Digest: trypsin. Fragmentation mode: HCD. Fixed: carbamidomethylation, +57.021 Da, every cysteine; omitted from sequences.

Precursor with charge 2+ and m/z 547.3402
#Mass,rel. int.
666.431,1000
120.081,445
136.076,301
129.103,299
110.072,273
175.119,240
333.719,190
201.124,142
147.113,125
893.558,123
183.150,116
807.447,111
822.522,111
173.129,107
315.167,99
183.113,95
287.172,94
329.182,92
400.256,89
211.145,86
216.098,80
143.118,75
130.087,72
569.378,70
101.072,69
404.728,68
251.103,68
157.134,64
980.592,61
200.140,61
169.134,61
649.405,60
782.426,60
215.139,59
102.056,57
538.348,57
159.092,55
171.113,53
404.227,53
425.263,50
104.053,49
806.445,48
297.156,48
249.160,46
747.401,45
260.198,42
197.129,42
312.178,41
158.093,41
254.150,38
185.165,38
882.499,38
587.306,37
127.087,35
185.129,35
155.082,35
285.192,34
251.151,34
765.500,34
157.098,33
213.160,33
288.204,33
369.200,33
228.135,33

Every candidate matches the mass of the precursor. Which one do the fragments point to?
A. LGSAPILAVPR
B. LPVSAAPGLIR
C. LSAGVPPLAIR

(C)

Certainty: 99%
Fragment ions: y1-NH3 (158.093); a2 (173.129); y1 (175.119); b2-H2O (183.113); b2 (201.124); internal SAG (216.098); internal AGV (228.135); b3-H2O (254.150); y5++ (285.192); y2 (288.204); internal SAGV (315.167); b4 (329.182); y6++ (333.719); y5 (569.378); y6-NH3 (649.405); y6 (666.431); y7 (765.500); y8 (822.522); y9 (893.558); y10 (980.592)